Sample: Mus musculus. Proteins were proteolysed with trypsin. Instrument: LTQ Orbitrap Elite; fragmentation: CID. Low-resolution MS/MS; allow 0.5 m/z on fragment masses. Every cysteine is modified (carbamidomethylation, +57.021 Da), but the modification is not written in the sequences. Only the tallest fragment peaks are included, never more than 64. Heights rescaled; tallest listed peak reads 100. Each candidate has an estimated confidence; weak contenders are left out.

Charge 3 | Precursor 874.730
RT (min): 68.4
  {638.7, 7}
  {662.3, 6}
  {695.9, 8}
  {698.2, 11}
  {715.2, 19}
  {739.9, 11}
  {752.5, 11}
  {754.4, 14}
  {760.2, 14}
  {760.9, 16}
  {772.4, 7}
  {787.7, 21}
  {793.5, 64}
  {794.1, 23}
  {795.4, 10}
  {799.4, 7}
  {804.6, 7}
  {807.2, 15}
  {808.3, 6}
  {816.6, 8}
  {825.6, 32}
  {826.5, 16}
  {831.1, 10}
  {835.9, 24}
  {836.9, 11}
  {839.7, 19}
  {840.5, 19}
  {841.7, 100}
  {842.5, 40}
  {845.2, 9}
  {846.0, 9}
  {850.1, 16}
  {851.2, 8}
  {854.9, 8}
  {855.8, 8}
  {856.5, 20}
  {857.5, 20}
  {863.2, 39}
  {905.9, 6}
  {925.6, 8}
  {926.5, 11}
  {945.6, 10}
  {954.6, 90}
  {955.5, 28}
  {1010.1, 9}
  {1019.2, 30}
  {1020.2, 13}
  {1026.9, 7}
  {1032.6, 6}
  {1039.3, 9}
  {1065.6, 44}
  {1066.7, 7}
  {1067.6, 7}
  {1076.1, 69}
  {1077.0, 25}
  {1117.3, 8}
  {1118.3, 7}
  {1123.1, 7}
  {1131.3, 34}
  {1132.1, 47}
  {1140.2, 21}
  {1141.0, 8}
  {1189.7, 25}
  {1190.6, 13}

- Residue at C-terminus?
  K = lysine.

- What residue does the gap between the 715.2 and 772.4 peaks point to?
  It works out to 57.2, which fits glycine (G) (residue mass 57.0).

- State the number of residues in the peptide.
  Residues: 24.

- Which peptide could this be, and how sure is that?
  DEVQNEGTAAESDS[+79.9663]PLKEDGLLPK (0.90) / DEVQNEGTAAES[+79.9663]DSPLKEDGLLPK (0.05)

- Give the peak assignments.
  - 698.2: b6-NH3
- 715.2: b6
- 739.9: y13^2+
- 772.4: b7
- 793.5: y22^3+
- 804.6: y14^2+
- 954.6: y18^2+
- 1019.2: y19^2+
- 1026.9: y20-H3PO4^2+
- 1076.1: y20^2+
- 1140.2: y21^2+
- 1189.7: y22^2+ or b23-H3PO4^2+

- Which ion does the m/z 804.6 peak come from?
  You are looking at y14^2+ at m/z 804.6, which corresponds to the last 14 residues (ESDSPLKEDGLLPK), charge 2+.